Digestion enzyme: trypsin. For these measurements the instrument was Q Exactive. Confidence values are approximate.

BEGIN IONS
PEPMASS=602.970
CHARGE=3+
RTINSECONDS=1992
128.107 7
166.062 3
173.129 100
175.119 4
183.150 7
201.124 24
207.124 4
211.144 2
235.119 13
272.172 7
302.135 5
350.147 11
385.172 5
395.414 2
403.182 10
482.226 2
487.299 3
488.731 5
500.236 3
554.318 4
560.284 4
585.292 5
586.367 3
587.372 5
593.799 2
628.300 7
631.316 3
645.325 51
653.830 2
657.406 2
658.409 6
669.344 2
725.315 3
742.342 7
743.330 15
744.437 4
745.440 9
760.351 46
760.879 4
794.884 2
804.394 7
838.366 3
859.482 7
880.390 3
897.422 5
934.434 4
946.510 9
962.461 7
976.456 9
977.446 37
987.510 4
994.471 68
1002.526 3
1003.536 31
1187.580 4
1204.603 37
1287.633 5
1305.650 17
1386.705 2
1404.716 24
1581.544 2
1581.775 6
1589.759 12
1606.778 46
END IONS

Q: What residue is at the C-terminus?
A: The residue is arginine (R).

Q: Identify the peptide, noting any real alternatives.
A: SISDVTPIPHN(deam)GC(cam)RPR
Est. probability: 99%

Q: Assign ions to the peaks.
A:
| m/z | ion |
|---|---|
| 175.119 | y_1 |
| 272.172 | y_2 |
| 645.325 | y_5 |
| 760.351 | y_6 |
| 994.471 | y_8 |
| 1204.603 | y_10 |
| 1305.650 | y_11 |
| 1404.716 | y_12 |
| 1606.778 | y_14 |
| 201.124 | b_2 |
| 403.182 | b_4 |
| 628.300 | y_5-NH3 |
| 743.330 | y_6-NH3 |
| 880.390 | y_7-NH3 |
| 977.446 | y_8-NH3 |
| 1187.580 | y_10-NH3 |
| 1287.633 | y_11-H2O |
| 1386.705 | y_12-H2O |
| 1589.759 | y_14-NH3 |
| 794.884 | y_14-H2O++ |
| 385.172 | b_4-H2O |
| 585.292 | b_6-H2O |
| 173.129 | a_2 |
| 183.150 | int PI-CO |
| 207.124 | int PH-CO |
| 211.144 | int PI |
| 235.119 | int PH |
| 302.135 | int SDV |
| 350.147 | int PHN(deam) |
| 560.284 | int PIPHN(deam) |

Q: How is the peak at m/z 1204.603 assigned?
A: m/z 1204.603 is due to y_10, that is, the last 10 residues (PIPHNGCRPR), charge 1+.

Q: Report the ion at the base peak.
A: m/z 173.129 is identified as a_2, representing the first 2 residues (SI), charge 1+, minus CO.

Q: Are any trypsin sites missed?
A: Count: 0.

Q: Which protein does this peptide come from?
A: Small ribosomal subunit protein uS11 (rpsK, A0A0B7H1Z9, Treponema phagedenis), residues 106 to 121 (shared; other genes: 1).